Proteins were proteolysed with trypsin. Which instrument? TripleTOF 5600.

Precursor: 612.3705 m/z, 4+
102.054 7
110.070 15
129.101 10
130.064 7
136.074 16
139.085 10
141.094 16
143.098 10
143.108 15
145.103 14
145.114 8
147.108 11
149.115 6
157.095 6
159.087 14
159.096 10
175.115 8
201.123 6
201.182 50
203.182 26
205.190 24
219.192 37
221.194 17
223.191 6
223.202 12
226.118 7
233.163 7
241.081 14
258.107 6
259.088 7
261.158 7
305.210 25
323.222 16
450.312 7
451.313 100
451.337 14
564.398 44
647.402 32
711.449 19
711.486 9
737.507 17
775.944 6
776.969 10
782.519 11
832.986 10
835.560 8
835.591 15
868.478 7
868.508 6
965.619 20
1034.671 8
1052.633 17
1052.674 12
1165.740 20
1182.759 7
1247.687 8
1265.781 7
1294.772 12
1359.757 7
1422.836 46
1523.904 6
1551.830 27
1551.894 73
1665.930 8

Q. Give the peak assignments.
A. 451.313: y1+ +K(+304.21), 564.398: y2+ +L, 782.519: y4+ +AF, 737.507: b1+ +(+304.21)-K(+304.21), 965.619: b3+ +VE, 1052.674: b4+ +S, 1165.740: b5+ +L, 647.402: b6++ +Q, 1422.836: b7+ +E, 1551.894: b8+ +E, 832.986: b9++ +I, 868.508: b10++ +A, 102.054: imm(E), 305.210: intact tag

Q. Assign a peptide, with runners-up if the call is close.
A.
- (+304.21)-K(+304.21)VESLQEEIAFLK(+304.21), 99%

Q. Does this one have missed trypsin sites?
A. After K1; 1 in total.

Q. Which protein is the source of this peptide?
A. Vimentin (VIM, A0ABI7YXG4), residues 223 to 235.

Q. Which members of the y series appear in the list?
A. y1, y2 and y4.

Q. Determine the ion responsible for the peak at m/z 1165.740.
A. The signal at m/z 1165.740 corresponds to b5+, namely the first 5 residues (KVESL), charge 1+.